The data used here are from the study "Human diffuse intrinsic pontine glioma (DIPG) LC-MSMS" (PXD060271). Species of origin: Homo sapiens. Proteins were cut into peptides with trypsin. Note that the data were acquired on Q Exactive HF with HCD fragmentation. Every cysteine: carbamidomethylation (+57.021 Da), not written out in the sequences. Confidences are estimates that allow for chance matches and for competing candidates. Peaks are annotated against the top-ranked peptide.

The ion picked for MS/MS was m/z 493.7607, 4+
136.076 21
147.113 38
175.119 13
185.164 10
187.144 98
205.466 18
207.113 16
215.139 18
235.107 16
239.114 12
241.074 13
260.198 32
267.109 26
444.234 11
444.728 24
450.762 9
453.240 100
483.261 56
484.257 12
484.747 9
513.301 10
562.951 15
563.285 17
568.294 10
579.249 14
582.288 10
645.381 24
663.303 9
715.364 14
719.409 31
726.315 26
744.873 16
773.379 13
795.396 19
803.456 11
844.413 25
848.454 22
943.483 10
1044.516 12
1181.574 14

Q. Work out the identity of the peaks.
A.
- y1, 175.119
- y4, 568.294
- y5, 715.364
- y6, 844.413
- y7, 943.483
- y8, 1044.516
- y9, 1181.574
- y12^2, 744.873
- y13^2, 795.396
- y14^3, 562.951
- b2, 215.139
- y9-18^2, 582.288
- a2, 187.144
- y14^3 M+1, 563.285

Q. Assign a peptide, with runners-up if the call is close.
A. TIAPTGHLHTVEFHQQR
P(correct): 99%

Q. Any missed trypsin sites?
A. None present.

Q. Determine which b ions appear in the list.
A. b2.

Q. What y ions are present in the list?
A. y1, y4, y5, y6, y7, y8, y9, y12, y13 and y14.